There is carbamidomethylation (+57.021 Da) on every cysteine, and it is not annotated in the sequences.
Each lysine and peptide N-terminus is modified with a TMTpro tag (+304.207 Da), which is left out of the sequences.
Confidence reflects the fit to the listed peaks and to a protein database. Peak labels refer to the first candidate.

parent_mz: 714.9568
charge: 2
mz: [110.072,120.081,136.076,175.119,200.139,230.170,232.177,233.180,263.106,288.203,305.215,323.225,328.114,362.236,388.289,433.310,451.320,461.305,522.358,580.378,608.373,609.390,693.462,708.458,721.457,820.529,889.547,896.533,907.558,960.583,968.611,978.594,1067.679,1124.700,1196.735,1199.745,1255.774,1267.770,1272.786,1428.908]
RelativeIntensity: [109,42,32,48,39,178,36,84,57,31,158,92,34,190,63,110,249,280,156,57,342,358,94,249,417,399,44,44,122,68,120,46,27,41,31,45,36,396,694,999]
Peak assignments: y1 +K = 451.32, y2 +A = 522.36, y3 +S = 609.39, y4 +V = 708.46, y6 +FI = 968.61, y7 +V = 1067.68, b1 +G = 362.24, b2 +V = 461.31, b3 +F = 608.37, b4 +I = 721.46, b5 +V = 820.53, b6 +S = 907.56, b7 +A = 978.59, b6-18 = 889.55, b7-18 = 960.58, a2 = 433.31, a3 = 580.38, a4 = 693.46, prec = 1428.91, imm. F = 120.08, cleaved tag = 305.22
Candidate: GVFIVSAK - secure
PTMs: only the fixed ones
Elemental formula: C55[13C]14H115N11[15N]4O16
Calculated mass: 1427.8997 Da
Mass error: -0.5 ppm
Share of listed intensity explained: 68%
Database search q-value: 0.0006
Source protein: 3-ketoacyl-CoA thiolase, mitochondrial (ACAA2, A0A9F2QY39)
Species: Python bivittatus

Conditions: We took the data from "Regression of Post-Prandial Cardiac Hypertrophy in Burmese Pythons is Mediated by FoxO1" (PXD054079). Material from Python bivittatus was analysed. Recorded for this sample: material: heart ventricle tissue; mixed: pooled feeding timepoints (TMT multiplex). Digested with trypsin. Acquisition instrument: Q Exactive HF-X. These are deconvoluted peaks, so an ion of higher charge, the precursor included, can appear at its 1+ m/z.